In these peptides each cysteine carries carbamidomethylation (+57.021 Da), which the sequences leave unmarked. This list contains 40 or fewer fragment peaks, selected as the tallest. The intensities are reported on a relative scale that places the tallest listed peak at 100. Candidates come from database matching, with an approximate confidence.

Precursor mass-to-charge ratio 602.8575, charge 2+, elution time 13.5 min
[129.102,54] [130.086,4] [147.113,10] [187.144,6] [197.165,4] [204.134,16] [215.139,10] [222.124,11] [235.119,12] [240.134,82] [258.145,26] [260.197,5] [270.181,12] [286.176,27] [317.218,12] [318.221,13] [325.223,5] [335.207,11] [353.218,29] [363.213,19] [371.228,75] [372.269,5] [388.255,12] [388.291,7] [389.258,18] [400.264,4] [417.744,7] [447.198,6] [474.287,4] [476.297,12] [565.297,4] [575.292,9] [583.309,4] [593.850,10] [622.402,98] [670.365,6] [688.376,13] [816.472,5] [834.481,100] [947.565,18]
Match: EKIPDPHKLK
Probability: 99%
Alternatives: nothing close
Modified residues: none
Molecular formula: C55H93N15O15
Theoretical neutral mass: 1203.6976 Da
Precursor mass error: +2.4 ppm
Share of listed intensity explained: 78%
Backbone bonds with an ion: 6 of 9
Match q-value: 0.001
Protein match: Oxaloacetate tautomerase FAHD1, mitochondrial (FAHD1, Q6P587)
Residues the ladder does not order: E1-K2, P4-D5, P6-H7
Labelled peaks: 129.102: y1-H2O | 130.086: y1-NH3 | 147.113: y1 | 235.119: int. PH | 240.134: b2-H2O | 258.145: b2 | 260.197: y2 | 353.218: b3-H2O | 363.213: int. PHK | 371.228: b3 | 388.291: y3 | 417.744: y7++ | 447.198: int. PDPH | 474.287: y8++ | 476.297: int. PHKL | 565.297: b5-H2O | 575.292: int. PDPHK | 583.309: b5 | 593.850: parent-H2O++ | 622.402: y5 | 688.376: int. PDPHKL | 816.472: y7-H2O | 834.481: y7 | 947.565: y8

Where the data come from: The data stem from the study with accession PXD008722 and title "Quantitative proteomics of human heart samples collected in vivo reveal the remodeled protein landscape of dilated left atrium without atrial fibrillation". Taxon: Homo sapiens. Experimental condition: material: right atrium biopsy; clinical group: mitral valve regurgitation; fraction: 2. enzyme=trypsin. Tandem mass spectra were obtained on Q Exactive by means of HCD fragmentation.